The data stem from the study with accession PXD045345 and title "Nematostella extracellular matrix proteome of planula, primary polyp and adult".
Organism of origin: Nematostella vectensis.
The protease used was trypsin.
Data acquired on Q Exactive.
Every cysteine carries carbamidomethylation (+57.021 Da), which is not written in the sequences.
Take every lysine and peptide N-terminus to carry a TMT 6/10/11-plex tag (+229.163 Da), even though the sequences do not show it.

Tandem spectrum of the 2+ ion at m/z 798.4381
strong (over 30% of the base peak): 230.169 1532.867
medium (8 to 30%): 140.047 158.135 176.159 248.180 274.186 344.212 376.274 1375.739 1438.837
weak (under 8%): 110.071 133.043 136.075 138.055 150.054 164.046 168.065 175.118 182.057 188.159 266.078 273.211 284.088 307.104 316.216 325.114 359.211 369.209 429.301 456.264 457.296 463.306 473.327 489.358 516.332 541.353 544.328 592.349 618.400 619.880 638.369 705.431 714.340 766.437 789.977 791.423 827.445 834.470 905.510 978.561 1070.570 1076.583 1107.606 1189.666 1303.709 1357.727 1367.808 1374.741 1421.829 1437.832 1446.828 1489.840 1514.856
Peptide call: NLSM[+15.9949]AELESK, very likely, 90%
Monoisotopic mass: 1594.8642 Da | Precursor error: -1.6 ppm | Share of listed intensity explained: 24% | Bonds covered: 9 of 9 | Source protein: Tudor domain-containing protein (NEMVEDRAFT_v1g246510, A7SP53) | Position in protein: 748-757 | Organism: Nematostella vectensis | Measured neutral mass: 1594.862 Da
Fragment annotation:
230.169: tag ion
316.216: a1
344.212: b1
376.274: y1
429.301: a2
457.296: b2
463.306: y2
516.332: a3
544.328: b3
592.349: y3
705.431: y4
766.437: prec-64^2
827.445: b6-64
834.470: y5
905.510: y6